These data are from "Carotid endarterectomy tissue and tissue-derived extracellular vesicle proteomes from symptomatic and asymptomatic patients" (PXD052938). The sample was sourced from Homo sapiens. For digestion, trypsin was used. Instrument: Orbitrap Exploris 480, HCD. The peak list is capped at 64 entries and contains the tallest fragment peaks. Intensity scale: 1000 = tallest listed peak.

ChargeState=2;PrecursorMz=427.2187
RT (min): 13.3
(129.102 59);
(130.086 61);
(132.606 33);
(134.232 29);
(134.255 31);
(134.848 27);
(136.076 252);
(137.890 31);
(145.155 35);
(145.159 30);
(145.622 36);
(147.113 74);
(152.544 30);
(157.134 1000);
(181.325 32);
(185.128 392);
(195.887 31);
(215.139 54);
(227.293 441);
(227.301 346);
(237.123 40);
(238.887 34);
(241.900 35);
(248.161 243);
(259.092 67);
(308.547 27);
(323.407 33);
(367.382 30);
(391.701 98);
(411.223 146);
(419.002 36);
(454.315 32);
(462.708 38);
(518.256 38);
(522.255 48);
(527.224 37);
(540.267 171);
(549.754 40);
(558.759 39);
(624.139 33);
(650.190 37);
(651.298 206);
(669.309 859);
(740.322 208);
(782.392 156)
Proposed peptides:
- ALEEYTK, probability 0.99
Mods: none | Formula: C38H60N8O14 | Theoretical neutral mass: 852.4229 Da | Mass error: -0.1 ppm | Backbone bonds with an ion: 6 of 6 | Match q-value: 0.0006 | Source protein: Apolipoprotein A-I (APOA1, P02647) | Position in protein: 256-262 | Species: Homo sapiens | Specificity: one end was not made by the enzyme
Labelled peaks:
- y1, 147.11
- y2, 248.16
- y3, 411.22
- y4, 540.27
- y5, 669.31
- y6, 782.39
- y6++, 391.70
- b2, 185.13
- y1-H2O, 129.10
- y1-NH3, 130.09
- y4-H2O, 522.26
- y5-H2O, 651.30
- a2, 157.13
- int EE, 259.09
- imm(Y), 136.08